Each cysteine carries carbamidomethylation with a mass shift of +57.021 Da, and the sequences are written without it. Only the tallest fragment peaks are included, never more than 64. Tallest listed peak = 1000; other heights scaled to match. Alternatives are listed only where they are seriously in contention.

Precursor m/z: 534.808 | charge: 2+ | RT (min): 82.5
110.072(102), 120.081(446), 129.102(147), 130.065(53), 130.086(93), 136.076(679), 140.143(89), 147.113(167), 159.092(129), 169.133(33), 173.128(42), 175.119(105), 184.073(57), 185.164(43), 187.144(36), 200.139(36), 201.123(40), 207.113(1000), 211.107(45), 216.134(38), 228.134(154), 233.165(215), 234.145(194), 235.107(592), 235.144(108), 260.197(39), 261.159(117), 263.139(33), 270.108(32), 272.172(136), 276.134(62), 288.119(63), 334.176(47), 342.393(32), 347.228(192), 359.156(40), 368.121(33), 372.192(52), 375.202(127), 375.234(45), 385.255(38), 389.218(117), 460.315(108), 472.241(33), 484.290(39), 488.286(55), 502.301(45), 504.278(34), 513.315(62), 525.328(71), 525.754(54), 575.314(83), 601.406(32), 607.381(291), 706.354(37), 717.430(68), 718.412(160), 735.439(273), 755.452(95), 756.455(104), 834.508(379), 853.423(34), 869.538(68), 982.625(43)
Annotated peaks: 147.113: y1 +K, 234.145: y2 +S, 347.228: y3 +L, 460.315: y4 +L, 607.381: y5 +F, 735.439: y6 +Q, 834.508: y7 +V, 235.107: b2 +AY, 334.176: b3 +V, 129.102: y1-H2O, 130.086: y1-NH3, 216.134: y2-H2O, 717.430: y6-H2O, 718.412: y6-NH3, 207.113: a2, 173.128: internal-LS-CO, 200.139: internal-VQ-CO, 201.123: internal-LS, 228.134: internal-VQ, 233.165: internal-FL-CO, 235.144: internal-YV-CO, 261.159: internal-FL, 263.139: internal-YV, 276.134: internal-QF, 375.202: internal-VQF, 389.218: internal-QFL, 488.286: internal-VQFL, 502.301: internal-QFLL, 120.081: imm. F, 136.076: imm. Y
Rank 1: AYVQFLLSK
Conf.: near certain
Modifications: none; From protein: Cytoskeleton assembly control protein (A0A0F7SEG5); Residues: 151-159; Organism: Phaffia rhodozyma; Stretches of unproven order: A1-Y2

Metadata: The sample was obtained from Phaffia rhodozyma. Recorded for this sample: strain: CBS 6938; material: cells; time: 12 h culture; extract: K-ε-GG ubiquitin remnant peptide enrichment. The digest was prepared with trypsin. Spectra were acquired by HCD fragmentation; the instrument was Q Exactive HF-X.